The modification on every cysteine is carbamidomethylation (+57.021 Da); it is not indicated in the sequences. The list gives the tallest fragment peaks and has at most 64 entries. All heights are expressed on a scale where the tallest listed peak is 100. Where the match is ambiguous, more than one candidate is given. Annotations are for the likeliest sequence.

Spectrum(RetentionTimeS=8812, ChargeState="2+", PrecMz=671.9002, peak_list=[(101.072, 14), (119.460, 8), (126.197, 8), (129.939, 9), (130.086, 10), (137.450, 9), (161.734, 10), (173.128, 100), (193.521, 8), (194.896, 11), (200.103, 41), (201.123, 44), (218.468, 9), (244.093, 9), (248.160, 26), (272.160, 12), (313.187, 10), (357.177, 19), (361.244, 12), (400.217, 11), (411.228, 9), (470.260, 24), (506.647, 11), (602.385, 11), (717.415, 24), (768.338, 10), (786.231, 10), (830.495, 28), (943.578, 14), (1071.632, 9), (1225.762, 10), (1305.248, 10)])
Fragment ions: [(101.072, "immonium Q"), (130.086, "y1-17"), (173.128, "a2"), (200.103, "int. AQ"), (201.123, "b2"), (244.093, "int. DQ"), (248.160, "y2"), (272.160, "b3"), (313.187, "int. IAQ"), (357.177, "int. LDQ"), (361.244, "y3"), (400.217, "b4"), (470.260, "int. QILD"), (602.385, "y5"), (717.415, "y6"), (830.495, "y7"), (943.578, "y8"), (1071.632, "y9")]
Call: SIAQILDQLLTK
Confidence: 0.99
Mods: none
Elemental formula: C60H107N15O19
Calculated mass: 1341.7868 Da
Error: -0.7 ppm
Share of listed intensity explained: 76%
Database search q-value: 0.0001
Protein's organism: Sparus aurata

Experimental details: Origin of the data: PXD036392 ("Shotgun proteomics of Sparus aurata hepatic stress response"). The sample derives from Sparus aurata. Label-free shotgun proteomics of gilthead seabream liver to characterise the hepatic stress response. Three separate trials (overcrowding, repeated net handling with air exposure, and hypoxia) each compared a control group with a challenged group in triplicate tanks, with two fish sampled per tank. The sample: material: liver; trial: net handling; time: 45 days. Enzymatic digestion was performed using trypsin. Recorded on Q Exactive.